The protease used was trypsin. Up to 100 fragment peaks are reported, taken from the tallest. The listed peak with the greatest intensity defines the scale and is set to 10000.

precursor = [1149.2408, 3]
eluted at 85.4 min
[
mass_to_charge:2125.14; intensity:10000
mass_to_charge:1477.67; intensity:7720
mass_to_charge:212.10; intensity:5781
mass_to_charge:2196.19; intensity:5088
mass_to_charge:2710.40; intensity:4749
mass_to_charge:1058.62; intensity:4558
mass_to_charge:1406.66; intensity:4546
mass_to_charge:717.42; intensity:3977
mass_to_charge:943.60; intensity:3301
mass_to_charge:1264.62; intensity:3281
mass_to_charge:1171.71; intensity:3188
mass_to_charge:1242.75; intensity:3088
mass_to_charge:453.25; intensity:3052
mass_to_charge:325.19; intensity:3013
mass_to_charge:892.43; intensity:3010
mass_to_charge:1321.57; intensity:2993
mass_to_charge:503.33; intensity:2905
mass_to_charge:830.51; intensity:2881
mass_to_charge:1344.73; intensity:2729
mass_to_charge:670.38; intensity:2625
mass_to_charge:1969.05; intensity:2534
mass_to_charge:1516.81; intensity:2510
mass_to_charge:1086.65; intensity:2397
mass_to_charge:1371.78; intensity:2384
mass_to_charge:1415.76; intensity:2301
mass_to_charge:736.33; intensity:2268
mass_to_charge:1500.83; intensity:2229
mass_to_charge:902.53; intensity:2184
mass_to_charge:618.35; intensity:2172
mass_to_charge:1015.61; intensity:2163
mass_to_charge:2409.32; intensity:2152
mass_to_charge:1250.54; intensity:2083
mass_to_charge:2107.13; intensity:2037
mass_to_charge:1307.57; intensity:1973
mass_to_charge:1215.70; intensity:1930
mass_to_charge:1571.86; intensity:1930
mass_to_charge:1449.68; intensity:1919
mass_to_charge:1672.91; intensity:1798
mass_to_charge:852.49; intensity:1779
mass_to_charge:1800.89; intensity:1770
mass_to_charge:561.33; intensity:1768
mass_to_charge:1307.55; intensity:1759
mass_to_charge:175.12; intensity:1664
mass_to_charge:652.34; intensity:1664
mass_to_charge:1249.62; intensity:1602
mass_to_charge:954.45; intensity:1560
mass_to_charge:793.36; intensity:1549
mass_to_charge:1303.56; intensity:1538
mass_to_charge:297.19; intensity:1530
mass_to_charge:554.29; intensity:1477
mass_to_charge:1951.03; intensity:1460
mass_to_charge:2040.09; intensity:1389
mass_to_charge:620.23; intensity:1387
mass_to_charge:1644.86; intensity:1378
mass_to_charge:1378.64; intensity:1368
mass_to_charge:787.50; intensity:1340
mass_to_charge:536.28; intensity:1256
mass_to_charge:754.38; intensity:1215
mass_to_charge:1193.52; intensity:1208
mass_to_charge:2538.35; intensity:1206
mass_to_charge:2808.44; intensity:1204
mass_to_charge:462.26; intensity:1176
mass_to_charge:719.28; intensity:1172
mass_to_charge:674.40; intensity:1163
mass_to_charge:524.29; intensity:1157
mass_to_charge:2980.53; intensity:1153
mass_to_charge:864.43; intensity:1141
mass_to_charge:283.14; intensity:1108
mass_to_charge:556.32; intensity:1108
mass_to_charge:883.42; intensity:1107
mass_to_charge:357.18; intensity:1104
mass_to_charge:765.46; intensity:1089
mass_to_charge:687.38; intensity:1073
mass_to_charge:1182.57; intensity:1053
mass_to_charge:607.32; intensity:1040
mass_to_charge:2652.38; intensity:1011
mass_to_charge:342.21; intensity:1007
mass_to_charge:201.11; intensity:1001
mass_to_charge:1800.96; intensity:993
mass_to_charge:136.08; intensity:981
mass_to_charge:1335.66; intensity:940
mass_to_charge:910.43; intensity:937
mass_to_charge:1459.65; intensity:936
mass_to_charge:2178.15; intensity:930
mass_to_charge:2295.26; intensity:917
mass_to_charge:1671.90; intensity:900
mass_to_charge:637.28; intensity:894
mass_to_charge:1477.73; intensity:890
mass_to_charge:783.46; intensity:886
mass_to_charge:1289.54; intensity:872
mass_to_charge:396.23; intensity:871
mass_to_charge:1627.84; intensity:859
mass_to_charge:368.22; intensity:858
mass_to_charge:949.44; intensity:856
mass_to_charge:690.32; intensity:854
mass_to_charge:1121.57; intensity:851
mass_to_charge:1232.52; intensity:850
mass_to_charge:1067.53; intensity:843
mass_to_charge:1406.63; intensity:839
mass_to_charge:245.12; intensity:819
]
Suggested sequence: unknown
Observed mass: 3444.701 Da